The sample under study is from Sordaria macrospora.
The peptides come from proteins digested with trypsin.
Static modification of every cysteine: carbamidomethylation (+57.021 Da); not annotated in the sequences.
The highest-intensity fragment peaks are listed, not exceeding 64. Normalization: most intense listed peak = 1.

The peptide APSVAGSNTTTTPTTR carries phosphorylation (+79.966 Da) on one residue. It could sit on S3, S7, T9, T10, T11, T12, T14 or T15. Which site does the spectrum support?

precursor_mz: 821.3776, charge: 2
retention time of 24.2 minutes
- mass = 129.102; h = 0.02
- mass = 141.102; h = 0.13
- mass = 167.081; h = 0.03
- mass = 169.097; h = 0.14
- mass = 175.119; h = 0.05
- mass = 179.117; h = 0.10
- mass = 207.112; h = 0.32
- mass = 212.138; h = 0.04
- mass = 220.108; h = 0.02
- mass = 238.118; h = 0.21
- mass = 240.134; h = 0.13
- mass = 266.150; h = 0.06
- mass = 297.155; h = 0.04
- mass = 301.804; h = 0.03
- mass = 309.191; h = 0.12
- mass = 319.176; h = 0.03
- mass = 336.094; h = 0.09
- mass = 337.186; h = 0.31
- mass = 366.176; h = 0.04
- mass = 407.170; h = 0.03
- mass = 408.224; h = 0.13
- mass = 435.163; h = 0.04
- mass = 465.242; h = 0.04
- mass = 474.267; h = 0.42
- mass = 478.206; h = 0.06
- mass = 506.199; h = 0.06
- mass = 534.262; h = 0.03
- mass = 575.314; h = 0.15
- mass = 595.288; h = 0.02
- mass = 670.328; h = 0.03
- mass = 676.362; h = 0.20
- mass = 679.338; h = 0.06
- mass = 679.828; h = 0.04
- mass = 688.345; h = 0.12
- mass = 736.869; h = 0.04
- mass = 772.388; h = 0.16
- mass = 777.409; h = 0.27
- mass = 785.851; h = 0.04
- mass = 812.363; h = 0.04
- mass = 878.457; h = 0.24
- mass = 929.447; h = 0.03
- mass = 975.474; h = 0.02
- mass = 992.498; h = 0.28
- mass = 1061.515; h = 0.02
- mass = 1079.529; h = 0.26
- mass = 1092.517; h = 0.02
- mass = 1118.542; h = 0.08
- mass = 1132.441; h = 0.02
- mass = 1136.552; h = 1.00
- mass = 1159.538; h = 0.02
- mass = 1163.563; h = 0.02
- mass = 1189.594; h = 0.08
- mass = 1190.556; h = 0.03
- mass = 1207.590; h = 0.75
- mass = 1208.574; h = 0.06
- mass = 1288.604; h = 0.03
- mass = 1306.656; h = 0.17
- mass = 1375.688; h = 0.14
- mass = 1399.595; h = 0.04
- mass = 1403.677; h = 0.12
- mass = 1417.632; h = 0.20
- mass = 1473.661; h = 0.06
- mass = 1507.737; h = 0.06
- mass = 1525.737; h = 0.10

The assignment to S3 agrees with y10 at 1079.529, y11 at 1136.552 and y12 at 1207.590, while the assignment to S7 does not. A fit to y9 at 992.498, y11 at 1136.552 and y12 at 1207.590 is obtained with S3 and not with T9. A fit to y9 at 992.498, y11 at 1136.552 and y12 at 1207.590 is obtained with S3 and not with T10. The peptide is APS[+79.9663]VAGSNTTTTPTTR, with the modification on S3.

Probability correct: 99%
Explained peaks: a2 at 141.102; b2 at 169.097; y1 at 175.119; b3-H3PO4 at 238.118; b3 at 336.094; b4-H3PO4 at 337.186; a4 at 407.170; b5-H3PO4 at 408.224; b4 at 435.163; b6-H3PO4 at 465.242; y4 at 474.267; a5 at 478.206; b5 at 506.199; y5 at 575.314; y12-H2O^2 at 595.288; y6 at 676.362; y14-H3PO4^2 at 688.345; y15-H3PO4^2 at 736.869; prec-H3PO4^2 at 772.388; y7 at 777.409; y15^2 at 785.851; prec-H2O^2 at 812.363; y8 at 878.457; y9-NH3 at 975.474; y9 at 992.498; y10-H2O at 1061.515; y10 at 1079.529; y11-H2O at 1118.542; y11 at 1136.552; y12-NH3 at 1190.556; y12 at 1207.590; y13 at 1306.656; y14-H3PO4 at 1375.688; y14 at 1473.661